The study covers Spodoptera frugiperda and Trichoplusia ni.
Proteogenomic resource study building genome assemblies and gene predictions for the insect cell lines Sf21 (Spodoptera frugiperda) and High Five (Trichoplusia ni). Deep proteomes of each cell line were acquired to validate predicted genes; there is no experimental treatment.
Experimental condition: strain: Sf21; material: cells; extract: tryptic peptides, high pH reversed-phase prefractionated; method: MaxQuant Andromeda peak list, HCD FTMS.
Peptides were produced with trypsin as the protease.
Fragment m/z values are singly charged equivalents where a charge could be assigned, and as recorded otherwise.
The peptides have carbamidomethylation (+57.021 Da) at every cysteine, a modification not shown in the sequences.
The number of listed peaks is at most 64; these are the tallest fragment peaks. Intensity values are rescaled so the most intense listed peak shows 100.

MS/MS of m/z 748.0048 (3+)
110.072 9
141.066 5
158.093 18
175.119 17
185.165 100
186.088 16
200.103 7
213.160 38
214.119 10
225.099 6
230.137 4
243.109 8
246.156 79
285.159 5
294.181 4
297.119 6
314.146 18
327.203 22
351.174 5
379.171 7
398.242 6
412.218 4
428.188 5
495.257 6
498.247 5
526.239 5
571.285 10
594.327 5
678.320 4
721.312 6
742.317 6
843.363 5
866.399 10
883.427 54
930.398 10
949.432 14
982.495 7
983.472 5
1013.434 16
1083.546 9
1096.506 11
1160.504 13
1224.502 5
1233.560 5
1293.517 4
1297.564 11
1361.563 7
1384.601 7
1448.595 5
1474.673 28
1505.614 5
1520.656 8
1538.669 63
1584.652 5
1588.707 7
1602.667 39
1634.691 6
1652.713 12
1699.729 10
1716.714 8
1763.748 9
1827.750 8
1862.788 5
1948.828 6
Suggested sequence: LVNAQNPGSHFM[+15.9949]STSM[+15.9949]FDAR (prob. 0.99)
Modified residues: oxidation on M12 and oxidation on M16 | Precursor mass error: -0.8 ppm | Cleavages seen: 14 of 19 | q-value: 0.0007
Fragment annotation: [(110.072, "Imm-H"), (158.093, "y(1)-NH3"), (175.119, "y(1)"), (185.165, "a(2)"), (186.088, "int NA"), (200.103, "int AQ"), (213.160, "b(2)"), (214.119, "int VN"), (225.099, "int SH"), (243.109, "int QN"), (246.156, "y(2)"), (285.159, "int VNA"), (314.146, "int NAQ"), (327.203, "b(3)"), (379.171, "int PGSH"), (398.242, "b(4)"), (428.188, "int NAQN"), (526.239, "int PGSHF"), (678.320, "y(6)-CH4SO"), (742.317, "y(6)"), (843.363, "y(7)"), (866.399, "y(8)-CH4SO"), (930.398, "y(8)"), (1013.434, "y(9)-CH4SO"), (1160.504, "y(10)-CH4SO"), (1224.502, "y(10)"), (1297.564, "y(11)-CH4SO"), (1361.563, "y(11)"), (1384.601, "y(12)-CH4SO"), (1448.595, "y(12)"), (1505.614, "y(13)"), (1538.669, "y(14)-CH4SO"), (1584.652, "y(14)-H2O"), (1602.667, "y(14)"), (1652.713, "y(15)-CH4SO"), (1716.714, "y(15)"), (1827.750, "y(16)-NH3")]